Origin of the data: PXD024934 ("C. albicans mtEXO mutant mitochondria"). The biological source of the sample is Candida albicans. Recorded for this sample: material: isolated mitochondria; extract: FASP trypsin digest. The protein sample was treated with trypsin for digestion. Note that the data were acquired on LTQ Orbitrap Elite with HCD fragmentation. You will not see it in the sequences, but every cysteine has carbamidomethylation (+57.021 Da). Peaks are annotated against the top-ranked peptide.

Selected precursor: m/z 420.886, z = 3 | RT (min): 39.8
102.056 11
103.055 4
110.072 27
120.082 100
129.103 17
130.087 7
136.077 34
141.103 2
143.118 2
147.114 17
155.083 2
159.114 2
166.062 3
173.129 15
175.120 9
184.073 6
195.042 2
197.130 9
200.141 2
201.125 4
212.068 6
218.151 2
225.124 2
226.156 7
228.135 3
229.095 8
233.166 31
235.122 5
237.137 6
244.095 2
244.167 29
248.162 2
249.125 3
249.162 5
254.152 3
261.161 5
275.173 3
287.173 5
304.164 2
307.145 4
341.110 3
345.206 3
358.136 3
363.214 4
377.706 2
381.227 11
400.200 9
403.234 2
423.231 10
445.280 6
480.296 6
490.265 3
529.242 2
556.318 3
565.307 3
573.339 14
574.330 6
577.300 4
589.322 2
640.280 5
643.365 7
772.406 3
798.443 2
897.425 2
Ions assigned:
| m/z | ion |
|---|---|
| 147.114 | y1 +K |
| 244.167 | y2 +P |
| 381.227 | y3 +H |
| 480.296 | y4 +V |
| 643.365 | y5 +Y |
| 772.406 | y6 +E |
| 261.161 | b2 +FI |
| 129.103 | y1-H2O |
| 130.087 | y1-NH3 |
| 226.156 | y2-H2O |
| 363.214 | y3-H2O |
| 233.166 | a2 |
| 200.141 | int. IN-CO |
| 228.135 | int. IN |
| 229.095 | int. NN |
| 235.122 | int. HP |
| 237.137 | int. VH |
| 244.095 | int. NE |
| 358.136 | int. NNE |
| 400.200 | int. YVH |
| 529.242 | int. EYVH |
| 102.056 | imm(E) |
| 110.072 | imm(H) |
| 120.082 | imm(F) |
| 136.077 | imm(Y) |
Ranking:
1) FINNEYVHPK: confident, 99%
Modifications: none; Molecular formula: C59H85N15O16; Share of listed intensity explained: 69%; Bond coverage: 7 of 9; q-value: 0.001; Taxon: Candida albicans; Observed mass: 1259.636 Da; Residues the ladder does not order: F1-I2